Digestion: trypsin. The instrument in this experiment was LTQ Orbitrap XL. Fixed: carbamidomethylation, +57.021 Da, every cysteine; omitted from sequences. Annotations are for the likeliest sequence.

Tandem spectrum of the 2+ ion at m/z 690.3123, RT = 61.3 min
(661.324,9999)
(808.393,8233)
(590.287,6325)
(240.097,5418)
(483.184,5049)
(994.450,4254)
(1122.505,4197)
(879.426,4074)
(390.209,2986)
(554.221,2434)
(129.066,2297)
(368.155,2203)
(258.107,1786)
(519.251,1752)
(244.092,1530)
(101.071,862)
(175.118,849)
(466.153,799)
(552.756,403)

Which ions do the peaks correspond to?
ion	m/z
imm Q	101.071
y1	175.118
b2-H2O	240.097
internal QD	244.092
b2	258.107
b3-H2O	368.155
y3	390.209
b4-H2O	483.184
y4	519.251
y10-H2O++	552.756
b5-H2O	554.221
y5	590.287
y6	661.324
y7	808.393
y8	879.426
y9	994.450
y10	1122.505

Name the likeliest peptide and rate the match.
{"EQQDAFAAESQR": "high"}

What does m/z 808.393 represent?
What appears at m/z 808.393 is y7, namely the last 7 residues (FAAESQR), charge 1+.

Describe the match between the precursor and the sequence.
The theoretical m/z is 690.3129, which gives an error of -0.9 ppm.

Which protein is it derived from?
Acetyl-CoA acetyltransferase (yqeF, Q88E32), residues 173 to 184.